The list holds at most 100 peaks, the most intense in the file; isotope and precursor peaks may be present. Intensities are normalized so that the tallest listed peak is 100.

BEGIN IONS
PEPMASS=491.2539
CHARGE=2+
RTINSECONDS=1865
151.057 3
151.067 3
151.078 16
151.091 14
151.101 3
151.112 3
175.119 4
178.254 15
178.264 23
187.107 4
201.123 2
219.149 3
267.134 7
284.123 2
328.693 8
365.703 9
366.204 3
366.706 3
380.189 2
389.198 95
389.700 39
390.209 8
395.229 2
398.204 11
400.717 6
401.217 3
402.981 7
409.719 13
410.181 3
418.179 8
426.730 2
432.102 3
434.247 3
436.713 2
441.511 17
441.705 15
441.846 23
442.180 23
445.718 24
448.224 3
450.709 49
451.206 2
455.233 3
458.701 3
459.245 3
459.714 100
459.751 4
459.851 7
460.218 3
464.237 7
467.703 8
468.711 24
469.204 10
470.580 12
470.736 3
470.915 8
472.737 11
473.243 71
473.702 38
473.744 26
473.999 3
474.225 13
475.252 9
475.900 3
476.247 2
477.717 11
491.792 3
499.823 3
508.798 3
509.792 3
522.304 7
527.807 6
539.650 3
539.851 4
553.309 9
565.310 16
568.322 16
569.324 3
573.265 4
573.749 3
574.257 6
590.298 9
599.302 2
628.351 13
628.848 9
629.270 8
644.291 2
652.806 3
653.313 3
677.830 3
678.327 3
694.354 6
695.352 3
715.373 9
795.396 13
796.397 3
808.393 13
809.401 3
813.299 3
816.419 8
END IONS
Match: VSTEAARTF
Match probability: 99%
Calculated monoisotopic mass: 980.4927 Da
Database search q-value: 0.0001
From protein: Structure-specific endonuclease subunit SLX4 (SLX4, Q8IY92)
Location: 743-751
Taxon: Homo sapiens
Precursor neutral mass: 980.493 Da
Identified fragments:
mz,ion
389.198,y7-H2O^2
389.700,y7-H2O^2 M+1
565.310,y5
795.396,y7
398.204,y7^2
715.373,b7
816.419,b8
267.134,y2
694.354,y6
187.107,b2
796.397,y7 M+1
695.352,y6 M+1

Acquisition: The sample is from Homo sapiens. Conditions of this sample: material: brain tumor tissue; clinical group: medulloblastoma; extract: HLA class I immunoprecipitation (W6/32). No enzymatic digestion preceded the measurement of these peptides. Note that the data were acquired on Orbitrap Fusion Lumos with CID fragmentation.